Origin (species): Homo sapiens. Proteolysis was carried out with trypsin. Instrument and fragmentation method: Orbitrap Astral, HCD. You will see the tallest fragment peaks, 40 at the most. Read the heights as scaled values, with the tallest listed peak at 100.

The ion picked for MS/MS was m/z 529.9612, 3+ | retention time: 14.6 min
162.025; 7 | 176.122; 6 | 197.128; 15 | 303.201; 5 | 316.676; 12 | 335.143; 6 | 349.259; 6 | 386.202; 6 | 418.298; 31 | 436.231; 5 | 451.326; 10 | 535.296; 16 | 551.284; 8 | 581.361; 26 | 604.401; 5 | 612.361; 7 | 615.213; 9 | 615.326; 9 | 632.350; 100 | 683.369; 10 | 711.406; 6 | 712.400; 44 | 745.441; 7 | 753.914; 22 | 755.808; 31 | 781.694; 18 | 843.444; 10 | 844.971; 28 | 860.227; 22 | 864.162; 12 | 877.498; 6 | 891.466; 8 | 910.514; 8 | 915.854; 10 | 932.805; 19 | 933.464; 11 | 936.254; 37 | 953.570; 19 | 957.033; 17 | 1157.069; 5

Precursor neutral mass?
Neutral mass = 3 × (m/z − 1.00728) = 1586.862 Da.

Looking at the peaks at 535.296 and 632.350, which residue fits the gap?
A gap of 97.054 fits proline (P), residue mass 97.053.

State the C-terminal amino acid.
R, arginine.

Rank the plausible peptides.
[+304.2071]-LYMMLPVFNR
Certainty: confident
Next best: nothing close

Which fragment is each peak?
y5 632.350
b3 712.400
b1 418.298
b2 581.361
y4 535.296
int PV 197.128
y5++ 316.676
b4 843.444
y5-NH3 615.326
y6 745.441
y3 436.231

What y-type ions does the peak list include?
y3, y4, y5 and y6.